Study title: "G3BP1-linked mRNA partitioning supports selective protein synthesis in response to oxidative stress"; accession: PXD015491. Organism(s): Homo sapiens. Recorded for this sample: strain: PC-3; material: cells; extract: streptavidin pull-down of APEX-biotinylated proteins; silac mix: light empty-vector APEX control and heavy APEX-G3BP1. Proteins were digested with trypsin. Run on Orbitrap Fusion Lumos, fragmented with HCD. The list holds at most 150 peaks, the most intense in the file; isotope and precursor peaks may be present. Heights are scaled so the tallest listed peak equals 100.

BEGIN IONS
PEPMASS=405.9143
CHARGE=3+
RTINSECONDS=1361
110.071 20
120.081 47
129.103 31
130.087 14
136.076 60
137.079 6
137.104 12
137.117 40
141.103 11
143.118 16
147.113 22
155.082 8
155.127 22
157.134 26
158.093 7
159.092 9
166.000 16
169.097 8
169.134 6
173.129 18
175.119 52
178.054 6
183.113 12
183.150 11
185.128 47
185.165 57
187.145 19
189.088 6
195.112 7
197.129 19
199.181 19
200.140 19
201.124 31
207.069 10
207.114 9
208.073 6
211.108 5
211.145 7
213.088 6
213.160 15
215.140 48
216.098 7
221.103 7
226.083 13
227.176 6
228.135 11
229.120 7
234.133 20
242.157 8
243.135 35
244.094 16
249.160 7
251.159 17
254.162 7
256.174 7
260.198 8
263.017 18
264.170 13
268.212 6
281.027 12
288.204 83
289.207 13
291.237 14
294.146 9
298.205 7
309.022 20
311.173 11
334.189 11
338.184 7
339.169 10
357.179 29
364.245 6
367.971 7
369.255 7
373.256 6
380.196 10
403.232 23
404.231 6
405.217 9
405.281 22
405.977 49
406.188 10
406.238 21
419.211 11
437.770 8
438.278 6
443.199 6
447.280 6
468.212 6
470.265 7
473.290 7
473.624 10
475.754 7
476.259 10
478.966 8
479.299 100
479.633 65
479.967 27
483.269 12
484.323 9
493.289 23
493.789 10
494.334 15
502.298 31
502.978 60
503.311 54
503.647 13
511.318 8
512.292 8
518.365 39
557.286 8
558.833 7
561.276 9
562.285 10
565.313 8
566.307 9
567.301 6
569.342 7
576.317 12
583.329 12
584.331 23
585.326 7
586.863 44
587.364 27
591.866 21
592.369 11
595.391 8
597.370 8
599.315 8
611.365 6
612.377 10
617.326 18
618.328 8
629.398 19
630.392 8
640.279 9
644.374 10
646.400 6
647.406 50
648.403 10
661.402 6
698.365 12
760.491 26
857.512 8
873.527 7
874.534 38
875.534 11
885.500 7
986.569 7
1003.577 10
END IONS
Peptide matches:
#1 VLENIELNK(+8.01)K(+8.01), 99%
Mods: a heavy SILAC label on K9 and a heavy SILAC label on K10
Precursor mass error: +0.4 ppm
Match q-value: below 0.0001
Taxon: Homo sapiens
Observed mass: 1214.721 Da
What each peak is:
y1-H2O+: 137.117
y1+: 155.127
a2+: 185.165
b2+: 213.160
y2+: 291.237
y7++: 437.770
y8-H2O++: 493.289
y8-H2O++ isotope: 493.789
y4+: 518.365
y9++: 558.833
y5-H2O+: 629.398
y5+: 647.406
y6+: 760.491
y7-NH3+: 857.512
y7+: 874.534
y7+ isotope: 875.534
y8+: 1003.577